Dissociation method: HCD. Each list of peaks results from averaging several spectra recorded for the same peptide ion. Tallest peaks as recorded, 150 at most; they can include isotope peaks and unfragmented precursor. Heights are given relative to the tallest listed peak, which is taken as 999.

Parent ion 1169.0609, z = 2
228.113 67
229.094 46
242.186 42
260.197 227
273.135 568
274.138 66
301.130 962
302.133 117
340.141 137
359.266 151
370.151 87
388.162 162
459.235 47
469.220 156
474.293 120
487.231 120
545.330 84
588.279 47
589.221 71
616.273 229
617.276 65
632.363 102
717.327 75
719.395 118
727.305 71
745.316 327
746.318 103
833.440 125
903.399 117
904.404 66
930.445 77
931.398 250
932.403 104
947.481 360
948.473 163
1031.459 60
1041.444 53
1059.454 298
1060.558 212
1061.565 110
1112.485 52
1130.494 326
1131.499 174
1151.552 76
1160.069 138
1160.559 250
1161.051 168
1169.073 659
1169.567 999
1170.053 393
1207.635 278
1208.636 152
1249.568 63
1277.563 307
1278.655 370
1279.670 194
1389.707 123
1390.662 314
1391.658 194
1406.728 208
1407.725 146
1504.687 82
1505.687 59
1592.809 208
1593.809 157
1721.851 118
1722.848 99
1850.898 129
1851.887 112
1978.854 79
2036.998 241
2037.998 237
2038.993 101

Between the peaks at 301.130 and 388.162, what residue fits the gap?
A difference of 87.032 is observed; it matches serine (S), residue mass 87.032.

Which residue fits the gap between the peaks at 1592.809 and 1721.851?
Here the gap is 129.042, a match for glutamate (E) with its residue mass of 129.043.

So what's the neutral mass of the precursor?
Result 2336.107 Da; calc: (m/z − 1.00728) × 2.

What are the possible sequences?
1. HYSVEEWQAFINNSSADVLK (0.99)

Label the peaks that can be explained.
ion	m/z
y2	260.197
y3	359.266
y4	474.293
y5	545.330
y6	632.363
y7	719.395
y8	833.440
y9	947.481
y10	1060.558
y11	1207.635
y13	1406.728
y14	1592.809
y15	1721.851
y16	1850.898
y18	2036.998
b2	301.130
b3	388.162
b4	487.231
b5	616.273
b6	745.316
b7	931.398
b8	1059.454
b9	1130.494
b10	1277.563
b12	1504.687
b17	1978.854
y2-H2O	242.186
y13-NH3	1389.707
b3-H2O	370.151
b4-H2O	469.220
b6-H2O	727.305
b8-H2O	1041.444
b9-H2O	1112.485
a2	273.135
a4	459.235
a5	588.279
a6	717.327
a7	903.399
a8	1031.459
a10	1249.568
parent-NH3^2	1160.559
parent^2	1169.073
int(NN)	229.094
a2 M+1	274.138
b2 M+1	302.133
b5 M+1	617.276
b6 M+1	746.318
a7 M+1	904.404
b7 M+1	932.403
y9 M+1	948.473
y10 M+1	1061.565
b9 M+1	1131.499
parent-NH3^2 M+1	1161.051
parent^2 M+1	1169.567
parent^2 M+2	1170.053
y11 M+1	1208.636
y13 M+1	1407.725
b12 M+1	1505.687
y14 M+1	1593.809
y15 M+1	1722.848
y16 M+1	1851.887
y18 M+1	2037.998
y18 M+2	2038.993